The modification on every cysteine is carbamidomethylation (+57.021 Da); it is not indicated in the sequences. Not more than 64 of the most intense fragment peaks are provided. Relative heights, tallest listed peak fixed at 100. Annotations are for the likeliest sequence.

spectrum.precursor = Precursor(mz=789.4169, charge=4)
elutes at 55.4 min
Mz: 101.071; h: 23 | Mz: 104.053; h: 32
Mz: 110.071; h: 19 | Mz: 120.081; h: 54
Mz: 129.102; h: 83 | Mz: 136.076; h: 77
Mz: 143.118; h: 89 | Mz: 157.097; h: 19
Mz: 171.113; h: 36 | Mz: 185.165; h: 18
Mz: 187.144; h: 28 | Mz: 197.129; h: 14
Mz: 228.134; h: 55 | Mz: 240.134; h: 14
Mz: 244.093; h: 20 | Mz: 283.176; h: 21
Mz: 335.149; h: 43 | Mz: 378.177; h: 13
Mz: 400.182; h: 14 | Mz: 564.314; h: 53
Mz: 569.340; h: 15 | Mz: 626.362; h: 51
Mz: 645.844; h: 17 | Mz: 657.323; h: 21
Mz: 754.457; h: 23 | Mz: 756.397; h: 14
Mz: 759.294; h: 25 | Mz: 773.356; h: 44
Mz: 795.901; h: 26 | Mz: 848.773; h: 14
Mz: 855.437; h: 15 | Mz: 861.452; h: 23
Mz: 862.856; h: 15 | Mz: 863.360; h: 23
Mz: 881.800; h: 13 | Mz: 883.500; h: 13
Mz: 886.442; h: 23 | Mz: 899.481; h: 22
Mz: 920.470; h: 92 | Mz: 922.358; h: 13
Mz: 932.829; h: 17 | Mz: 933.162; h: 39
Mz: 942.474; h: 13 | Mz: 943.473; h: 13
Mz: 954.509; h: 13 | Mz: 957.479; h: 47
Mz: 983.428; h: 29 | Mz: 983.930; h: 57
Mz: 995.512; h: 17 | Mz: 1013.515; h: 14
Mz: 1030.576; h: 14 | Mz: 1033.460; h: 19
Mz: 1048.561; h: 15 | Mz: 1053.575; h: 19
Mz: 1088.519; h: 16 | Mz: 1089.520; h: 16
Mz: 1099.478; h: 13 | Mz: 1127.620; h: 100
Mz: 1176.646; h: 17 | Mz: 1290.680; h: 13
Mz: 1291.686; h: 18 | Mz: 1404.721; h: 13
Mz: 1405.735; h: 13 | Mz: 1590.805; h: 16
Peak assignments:
mz,ion
569.340,y_5
626.362,y_6 +G
754.457,y_7 +K
883.500,y_8 +E
1030.576,y_9 +F
1127.620,y_10 +P
564.314,y_10^2
1290.680,y_11 +Y
645.844,y_11^2
1404.721,y_12 +N
861.452,y_22^3
995.512,y_26^3
171.113,b_2 +GL
228.134,b_3 +G
143.118,a_2
283.176,internal KGP
104.053,imm. M
120.081,imm. F
136.076,imm. Y
1291.686,y_11 13C
1405.735,y_12 13C
Peptide: GLGMTLSYLFREPATINYPFEKGPLSPR (good, 90%)
Modified residues: none
Theoretical neutral mass: 3153.6321 Da
Mass error: +2.0 ppm
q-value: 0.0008
Protein's organism: Homo sapiens
Measured neutral mass: 3153.638 Da

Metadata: This sample is of Homo sapiens origin. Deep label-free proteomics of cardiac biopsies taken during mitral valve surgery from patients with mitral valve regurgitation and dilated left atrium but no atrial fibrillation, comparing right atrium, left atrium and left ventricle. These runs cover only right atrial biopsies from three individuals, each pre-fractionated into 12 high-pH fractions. Sample conditions: material: right atrium biopsy; clinical group: mitral valve regurgitation; fraction: 6. Peptides were generated by digestion with trypsin. The spectra come from Q Exactive, and fragmentation was by HCD.